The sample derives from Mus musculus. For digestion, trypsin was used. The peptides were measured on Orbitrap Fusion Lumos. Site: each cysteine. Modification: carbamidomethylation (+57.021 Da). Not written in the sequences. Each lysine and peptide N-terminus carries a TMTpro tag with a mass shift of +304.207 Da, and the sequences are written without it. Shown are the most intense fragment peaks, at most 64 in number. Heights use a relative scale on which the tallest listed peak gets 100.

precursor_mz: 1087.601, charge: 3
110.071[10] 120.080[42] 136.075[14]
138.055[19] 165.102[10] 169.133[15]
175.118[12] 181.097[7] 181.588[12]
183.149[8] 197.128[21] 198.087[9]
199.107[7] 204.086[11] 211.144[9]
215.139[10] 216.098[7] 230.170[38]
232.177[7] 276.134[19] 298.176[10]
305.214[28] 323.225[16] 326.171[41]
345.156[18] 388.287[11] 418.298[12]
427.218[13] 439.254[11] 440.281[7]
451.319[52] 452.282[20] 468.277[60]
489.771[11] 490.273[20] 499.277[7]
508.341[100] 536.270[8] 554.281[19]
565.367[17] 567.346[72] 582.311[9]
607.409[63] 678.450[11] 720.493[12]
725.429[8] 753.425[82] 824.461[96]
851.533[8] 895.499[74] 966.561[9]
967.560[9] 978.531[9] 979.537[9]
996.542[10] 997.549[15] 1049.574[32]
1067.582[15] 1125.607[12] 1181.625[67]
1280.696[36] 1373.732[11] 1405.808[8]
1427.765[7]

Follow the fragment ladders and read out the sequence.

Given a precursor m/z of 1087.601 and a charge of 3+, the neutral mass equals 3259.781 Da.

y series | from C-terminus | start H2O + H+ (19.018):
y1 451.319: +432.301 = K(+304.21)
y2 508.341: +57.022 = G
y3 607.409: +99.068 = V
y4 720.493: +113.084 = L/I
y5 851.533: +131.040 = M
y6 966.561: +115.028 = D
From the final y ion to the full peptide (MH+): 2294.23 = a gap, left open

b ladder (N-terminus first), start = proton (1.007):
b1 468.277: +467.270 = Y with the terminal +304.21
b2 567.346: +99.069 = V
b3 753.425: +186.079 = W
b4 824.461: +71.036 = A
b5 895.499: +71.038 = A
b6 996.542: +101.043 = T
b7 1067.582: +71.040 = A
b? 1181.625: +114.043 = possibly N, or G + G
b? 1280.696: +99.071 = V
b? 1427.765: +147.069 = F

The complement of y 966.561 lies 867.47 from b 1427.765: a gap, left open

What the steps support is YVWAATA[gap 114.043]VF[gap 867.47]DMLVGK; they leave the rest open. Read L as L or I.

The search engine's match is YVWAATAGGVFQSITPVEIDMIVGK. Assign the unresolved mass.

The gap of 114.043 is GG, calculated 114.043.
The gap of 867.47 is QSITPVEI, calculated 867.470.
The peptide's calculated mass is 3259.781 Da.

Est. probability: 0.99
Marked peaks: F immonium = 120.080, Y immonium = 136.075, int. PV-CO = 169.133, int. TP-H2O = 181.097, int. PV = 197.128, int. QS-H2O = 198.087, int. TP = 199.107, int. IT = 215.139, int. QS = 216.098, int. FQ = 276.134, int. TPV = 298.176, whole tag = 305.214, int. PVE = 326.171, int. TPVE = 427.218, int. PVEI = 439.254, a1+ = 440.281, y1+ = 451.319, b1+ = 468.277, y2+ = 508.341, int. PVEID = 554.281, b2+ = 567.346, y3+ = 607.409, y4+ = 720.493, a3+ = 725.429, b3+ = 753.425, b4+ = 824.461, y5+ = 851.533, b5+ = 895.499, y6+ = 966.561, y6+ 13C = 967.560, b6-H2O+ = 978.531, b6-H2O+ 13C = 979.537, b6+ = 996.542, b7-H2O+ = 1049.574, b7+ = 1067.582, b9+ = 1181.625, b10+ = 1280.696, b11+ = 1427.765